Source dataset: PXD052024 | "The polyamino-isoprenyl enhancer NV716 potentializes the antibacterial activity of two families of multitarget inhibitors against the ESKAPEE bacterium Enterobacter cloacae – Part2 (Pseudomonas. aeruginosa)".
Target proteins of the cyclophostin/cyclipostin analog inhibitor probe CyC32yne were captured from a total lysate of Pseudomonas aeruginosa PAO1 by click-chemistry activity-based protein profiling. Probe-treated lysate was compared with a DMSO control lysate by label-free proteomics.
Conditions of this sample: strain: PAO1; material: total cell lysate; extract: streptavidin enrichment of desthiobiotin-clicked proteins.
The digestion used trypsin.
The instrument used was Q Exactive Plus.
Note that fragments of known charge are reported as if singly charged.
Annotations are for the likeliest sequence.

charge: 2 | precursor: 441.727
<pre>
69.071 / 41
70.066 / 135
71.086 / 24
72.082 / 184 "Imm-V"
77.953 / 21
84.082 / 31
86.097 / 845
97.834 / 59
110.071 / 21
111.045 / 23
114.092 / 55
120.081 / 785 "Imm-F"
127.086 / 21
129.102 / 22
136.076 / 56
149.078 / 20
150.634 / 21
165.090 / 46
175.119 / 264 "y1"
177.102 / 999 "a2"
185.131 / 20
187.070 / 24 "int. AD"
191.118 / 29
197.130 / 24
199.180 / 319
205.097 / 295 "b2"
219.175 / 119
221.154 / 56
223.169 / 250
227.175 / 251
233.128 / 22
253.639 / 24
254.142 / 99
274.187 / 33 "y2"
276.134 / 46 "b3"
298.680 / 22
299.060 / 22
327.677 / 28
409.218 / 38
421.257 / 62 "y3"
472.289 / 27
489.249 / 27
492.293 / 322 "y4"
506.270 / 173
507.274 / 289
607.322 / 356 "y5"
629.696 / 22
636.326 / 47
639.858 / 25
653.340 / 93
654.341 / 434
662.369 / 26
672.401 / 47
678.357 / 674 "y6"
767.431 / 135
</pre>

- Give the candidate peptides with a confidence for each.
  - GFADAFVR (prob. 99%)

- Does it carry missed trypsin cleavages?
  There are none.